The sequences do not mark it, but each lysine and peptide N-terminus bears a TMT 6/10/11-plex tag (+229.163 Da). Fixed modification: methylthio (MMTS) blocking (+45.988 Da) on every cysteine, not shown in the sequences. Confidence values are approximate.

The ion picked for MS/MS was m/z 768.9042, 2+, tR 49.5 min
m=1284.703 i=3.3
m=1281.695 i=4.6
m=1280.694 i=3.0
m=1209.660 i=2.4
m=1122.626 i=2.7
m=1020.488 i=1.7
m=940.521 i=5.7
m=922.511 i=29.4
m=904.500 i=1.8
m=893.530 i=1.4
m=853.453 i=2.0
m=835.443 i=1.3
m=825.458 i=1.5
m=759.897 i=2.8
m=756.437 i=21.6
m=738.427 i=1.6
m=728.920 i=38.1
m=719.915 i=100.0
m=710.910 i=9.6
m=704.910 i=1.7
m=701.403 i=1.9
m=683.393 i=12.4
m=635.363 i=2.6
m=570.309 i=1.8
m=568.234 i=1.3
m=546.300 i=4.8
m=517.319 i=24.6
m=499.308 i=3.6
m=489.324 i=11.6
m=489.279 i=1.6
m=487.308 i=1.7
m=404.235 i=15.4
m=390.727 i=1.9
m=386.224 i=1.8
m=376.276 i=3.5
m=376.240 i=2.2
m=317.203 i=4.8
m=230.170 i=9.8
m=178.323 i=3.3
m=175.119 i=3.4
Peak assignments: y1 +R 175.12, y5 489.28, y6 +G 546.30, y8 +PI 756.44, y10 +PS[+79.9663] 1020.49, b1 +S 317.20, b2 +S 404.24, b3 +I 517.32, y8-H2O 738.43, y9-H3PO4 825.46, y10-H3PO4 922.51, y12-H3PO4 1122.63, b2-H2O 386.22, b3-H2O 499.31, b5-H3PO4 683.39, b7-H3PO4 893.53, a2 376.24, a3 489.32, prec-H3PO4(2+) 719.92, prec-H2O(2+) 759.90, cleaved tag 230.17
Match: SSIPS[+79.9663]PIGGSLGR (prob. 99%)
Mods: phosphorylation on S5
Precursor error: +1.7 ppm
Matched intensity: 74%
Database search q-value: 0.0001
Organism: Mus musculus
Measured neutral mass: 1535.794 Da

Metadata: Taxon: Mus musculus. The study asks how the natural compound Corylin delays aging in mice, using proteome, phosphoproteome and lysine acetylome profiling of quadriceps, kidney and liver from male and female mice. Young, aged, and aged Corylin-treated mice are compared, with samples multiplexed by TMT 10-plex labeling alongside a pooled reference channel. These runs are the phosphoproteome part. Conditions of this sample: strain: C57BL/6J; material: quadriceps muscle; extract: TiO2 phosphopeptide enrichment (acetyl-lysine flow-through); sex: male; mixed groups: young, aged, aged + Corylin, pooled reference. Proteins were subjected to digestion with trypsin. Mass spectrometer used: Orbitrap Fusion Lumos.